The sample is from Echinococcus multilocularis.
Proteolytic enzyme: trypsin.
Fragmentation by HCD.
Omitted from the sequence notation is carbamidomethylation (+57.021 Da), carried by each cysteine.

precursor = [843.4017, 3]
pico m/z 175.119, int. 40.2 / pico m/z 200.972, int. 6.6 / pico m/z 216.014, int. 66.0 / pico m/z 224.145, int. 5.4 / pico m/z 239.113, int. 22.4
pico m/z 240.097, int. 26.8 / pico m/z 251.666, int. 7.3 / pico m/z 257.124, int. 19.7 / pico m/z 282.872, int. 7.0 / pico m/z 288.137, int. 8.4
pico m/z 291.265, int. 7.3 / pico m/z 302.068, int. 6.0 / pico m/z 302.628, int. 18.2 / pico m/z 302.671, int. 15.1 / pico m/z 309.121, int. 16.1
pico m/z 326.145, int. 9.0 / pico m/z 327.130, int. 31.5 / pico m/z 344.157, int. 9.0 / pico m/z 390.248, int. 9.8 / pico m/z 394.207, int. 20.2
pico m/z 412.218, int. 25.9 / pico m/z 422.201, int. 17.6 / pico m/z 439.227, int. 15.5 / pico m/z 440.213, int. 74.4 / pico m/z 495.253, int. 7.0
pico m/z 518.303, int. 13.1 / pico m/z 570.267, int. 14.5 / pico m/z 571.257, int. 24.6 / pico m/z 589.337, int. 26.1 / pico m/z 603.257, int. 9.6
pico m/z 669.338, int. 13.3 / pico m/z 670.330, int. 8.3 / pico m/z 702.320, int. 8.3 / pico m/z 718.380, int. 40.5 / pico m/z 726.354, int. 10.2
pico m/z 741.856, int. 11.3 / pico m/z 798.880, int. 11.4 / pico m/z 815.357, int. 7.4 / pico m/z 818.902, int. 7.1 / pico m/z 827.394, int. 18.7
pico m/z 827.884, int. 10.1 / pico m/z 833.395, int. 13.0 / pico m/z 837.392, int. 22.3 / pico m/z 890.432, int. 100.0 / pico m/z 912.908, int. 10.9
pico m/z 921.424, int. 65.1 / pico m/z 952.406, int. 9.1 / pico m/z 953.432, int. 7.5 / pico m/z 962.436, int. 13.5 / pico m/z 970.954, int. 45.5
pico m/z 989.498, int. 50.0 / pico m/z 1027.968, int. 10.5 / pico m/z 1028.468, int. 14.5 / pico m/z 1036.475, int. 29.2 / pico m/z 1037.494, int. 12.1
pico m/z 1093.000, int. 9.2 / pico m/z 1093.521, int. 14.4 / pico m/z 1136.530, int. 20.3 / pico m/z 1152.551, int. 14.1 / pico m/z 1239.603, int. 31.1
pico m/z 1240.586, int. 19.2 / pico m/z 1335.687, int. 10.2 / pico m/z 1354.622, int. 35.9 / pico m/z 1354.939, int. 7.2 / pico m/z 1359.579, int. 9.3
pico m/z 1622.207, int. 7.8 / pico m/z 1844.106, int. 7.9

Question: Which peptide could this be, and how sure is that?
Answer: QQSIMVGMGNKDSYVGDEAQSKR, probability 99%

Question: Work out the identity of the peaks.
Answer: 175.119 y1 +R, 390.248 y3 +SK, 518.303 y4 +Q, 589.337 y5 +A, 718.380 y6 +E, 833.395 y7 +D, 890.432 y8 +G, 989.498 y9 +V, 495.253 y9^2+, 1152.551 y10 +Y, 1239.603 y11 +S, 1354.622 y12 +D, 741.856 y13^2+ +K, 798.880 y14^2+ +N, 827.394 y15^2+ +G, 921.424 y17^2+ +GM, 970.954 y18^2+ +V, 1036.475 y19^2+ +M, 1136.530 y21^2+ +SI, 257.124 b2 +QQ, 344.157 b3 +S, 912.908 y17-17^2+, 962.436 y18-17^2+, 1027.968 y19-17^2+, 239.113 b2-18, 240.097 b2-17, 326.145 b3-18, 327.130 b3-17, 439.227 b4-18, 440.213 b4-17, 570.267 b5-18, 571.257 b5-17, 669.338 b6-18, 670.330 b6-17, 726.354 b7-18, 1028.468 b10-18, 1359.579 b13-17, 837.392 parent-18^3+, 288.137 internal MVG

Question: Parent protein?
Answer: Actin cytoplasmic A3 (EmuJ_000407200, A0A068XX95), residues 40 to 62.

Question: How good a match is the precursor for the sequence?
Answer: m/z (calc) = 843.4005; error = +1.5 ppm.

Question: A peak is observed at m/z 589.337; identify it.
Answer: It is y5 at m/z 589.337: the last 5 residues (AQSKR), charge 1+.

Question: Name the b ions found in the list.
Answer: b2 and b3.